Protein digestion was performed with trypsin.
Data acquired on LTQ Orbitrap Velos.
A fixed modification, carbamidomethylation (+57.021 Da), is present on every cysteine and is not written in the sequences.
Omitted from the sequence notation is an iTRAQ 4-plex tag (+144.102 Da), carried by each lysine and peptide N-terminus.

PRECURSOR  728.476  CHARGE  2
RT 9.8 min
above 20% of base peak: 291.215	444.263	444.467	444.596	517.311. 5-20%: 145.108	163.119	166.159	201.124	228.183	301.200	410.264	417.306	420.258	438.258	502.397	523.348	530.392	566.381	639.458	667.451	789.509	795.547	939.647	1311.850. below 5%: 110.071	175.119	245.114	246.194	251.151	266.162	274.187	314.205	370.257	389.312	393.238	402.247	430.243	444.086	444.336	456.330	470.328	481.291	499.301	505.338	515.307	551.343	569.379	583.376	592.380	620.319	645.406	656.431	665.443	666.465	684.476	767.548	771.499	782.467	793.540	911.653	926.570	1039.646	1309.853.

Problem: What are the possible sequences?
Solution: KIHKPEK (almost certain)

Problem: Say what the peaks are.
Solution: 291.215 -> y1, 420.258 -> y2, 517.311 -> y3, 789.509 -> y4, 926.570 -> y5, 1039.646 -> y6, 417.306 -> b1, 530.392 -> b2, 667.451 -> b3, 939.647 -> b4, 470.328 -> b4++, 583.376 -> b6++, 274.187 -> y1-NH3, 402.247 -> y2-H2O, 499.301 -> y3-H2O, 771.499 -> y4-H2O, 389.312 -> a1, 502.397 -> a2, 639.458 -> a3, 911.653 -> a4, 523.348 -> internal IHK, 110.071 -> imm(H)